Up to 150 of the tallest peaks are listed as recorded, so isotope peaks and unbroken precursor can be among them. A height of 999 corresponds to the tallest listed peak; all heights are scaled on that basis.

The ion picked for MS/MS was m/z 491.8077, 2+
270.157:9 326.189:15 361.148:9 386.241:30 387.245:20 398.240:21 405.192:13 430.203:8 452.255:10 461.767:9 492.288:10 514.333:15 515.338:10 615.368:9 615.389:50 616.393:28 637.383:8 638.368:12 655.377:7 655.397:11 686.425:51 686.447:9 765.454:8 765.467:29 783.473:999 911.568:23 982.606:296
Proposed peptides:
1. AKPATKPAAK - 99%
Mods: none
Molecular formula: C44H79N13O12
Calculated mass: 981.5971 Da
Error: +3.8 ppm
Backbone bonds with an ion: 7 of 9
Residues the ladder does not order: P7-A8, A9-K10
Marked peaks: y4 386.24, KPAT internal 398.24, b5-NH3 452.26, y5 514.33, y5 isotope 515.34, y6 615.39, y6 isotope 616.39, y7 686.43, b8 765.47, y8 783.47, y9 911.57, p 982.61

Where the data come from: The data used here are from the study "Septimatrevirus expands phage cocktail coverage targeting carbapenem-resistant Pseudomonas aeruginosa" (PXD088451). Septimatrevirus and Pbunavirus phages were isolated and characterized for host range against carbapenem-resistant Pseudomonas aeruginosa, cytotoxicity and cocktail stability. Proteomics was used to characterize a purified phage preparation (virion proteins); a single run is deposited. Digest: trypsin. Instrument | timsTOF HT.